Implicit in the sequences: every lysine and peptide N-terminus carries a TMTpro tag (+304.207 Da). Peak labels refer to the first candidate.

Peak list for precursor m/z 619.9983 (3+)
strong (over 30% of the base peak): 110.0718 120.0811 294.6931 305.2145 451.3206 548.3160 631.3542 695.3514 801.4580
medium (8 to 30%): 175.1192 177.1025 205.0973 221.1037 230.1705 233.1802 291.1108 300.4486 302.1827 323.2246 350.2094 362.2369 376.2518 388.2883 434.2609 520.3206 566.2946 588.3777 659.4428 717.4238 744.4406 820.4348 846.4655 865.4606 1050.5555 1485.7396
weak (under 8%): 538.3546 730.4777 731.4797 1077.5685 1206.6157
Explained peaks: 451.3206: y1 +K, 588.3777: y2 +H, 294.6931: y2^2, 717.4238: y3 +E, 846.4655: y4 +E, 1050.5555: y6 +GF, 362.2369: b1 +G, 548.3160: b2 +W, 695.3514: b3 +M[+15.9949], 865.4606: b5 +IG, 350.2094: y3-18^2, 631.3542: b3-64, 744.4406: b4-64, 801.4580: b5-64, 1077.5685: b7-64, 1206.6157: b8-64, 520.3206: a2, 177.1025: internal-GF-28, 205.0973: internal-GF, 110.0718: Imm-H, 120.0811: Imm-F, 305.2145: intact tag
Peptide call: GWM[+15.9949]IGFEEHK [99%]
Elemental formula: C73[13C]14H130N16[15N]4O22S
Monoisotopic mass: 1856.9740 Da
Precursor mass error: -0.5 ppm
Matched intensity: 74%
Cleavages seen: 9 of 9
Protein match: Dysferlin (DYSF, O75923)
Measured neutral mass: 1856.973 Da
Order taken from the database: none

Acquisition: Sample: Homo sapiens. Sample conditions: material: left ventricular myocardium. The proteins had been digested by trypsin. Measured on Q Exactive HF-X. These are deconvoluted peaks, so an ion of higher charge, the precursor included, can appear at its 1+ m/z.